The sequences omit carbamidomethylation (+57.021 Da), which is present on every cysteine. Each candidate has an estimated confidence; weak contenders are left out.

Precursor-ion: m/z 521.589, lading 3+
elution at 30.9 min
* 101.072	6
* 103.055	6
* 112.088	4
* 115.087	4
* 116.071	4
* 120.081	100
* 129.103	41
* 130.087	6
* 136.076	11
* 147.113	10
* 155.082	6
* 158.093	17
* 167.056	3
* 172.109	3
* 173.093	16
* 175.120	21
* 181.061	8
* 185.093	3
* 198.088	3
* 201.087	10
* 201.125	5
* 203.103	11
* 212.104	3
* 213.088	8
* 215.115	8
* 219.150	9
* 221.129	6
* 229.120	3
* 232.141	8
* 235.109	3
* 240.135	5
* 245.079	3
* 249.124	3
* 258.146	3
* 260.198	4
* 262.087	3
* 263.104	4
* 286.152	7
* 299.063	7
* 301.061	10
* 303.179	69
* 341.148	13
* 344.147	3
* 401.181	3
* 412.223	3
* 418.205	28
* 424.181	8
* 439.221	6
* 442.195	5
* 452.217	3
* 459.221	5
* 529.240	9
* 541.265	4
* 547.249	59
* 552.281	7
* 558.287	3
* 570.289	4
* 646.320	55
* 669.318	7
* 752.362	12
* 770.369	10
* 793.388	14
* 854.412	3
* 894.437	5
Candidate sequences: {"AEKPDQTFVEDAGR": "99%"}
Modifications: none
Chemical formula: C66H103N19O25
Matched intensity: 74%
Cleavages seen: 10 of 13
Order not shown by the fragments: A1-E2, K3-D5
Peak identities:
y1 +R	175.120
y2 +G	232.141
y3 +A	303.179
y4 +D	418.205
y5 +E	547.249
y6 +V	646.320
y7 +F	793.388
y8 +T	894.437
b2 +AE	201.087
b5 +KPD	541.265
b6 +Q	669.318
b7 +T	770.369
b8²⁺ +F	459.221
y1-NH3	158.093
y2-NH3	215.115
y3-NH3	286.152
y4-NH3	401.181
y5-H2O	529.240
b7-H2O	752.362
a2	173.093
internal PD-CO	185.093
internal VE-CO	201.125
internal PD	213.088
internal TF-CO	221.129
internal VE	229.120
internal EK-H2O	240.135
internal ED	245.079
internal TF	249.124
internal EK	258.146
internal PDQ	341.148
internal VED	344.147
internal PDQT	442.195
Q immonium	101.072
R-NH3 immonium	112.088
F immonium	120.081

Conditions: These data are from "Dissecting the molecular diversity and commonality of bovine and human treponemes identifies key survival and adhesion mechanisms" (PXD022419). Sample details: organism: Treponema sp. T19; material: cell pellet. Protein cleavage by trypsin. The measurements were made on Q Exactive.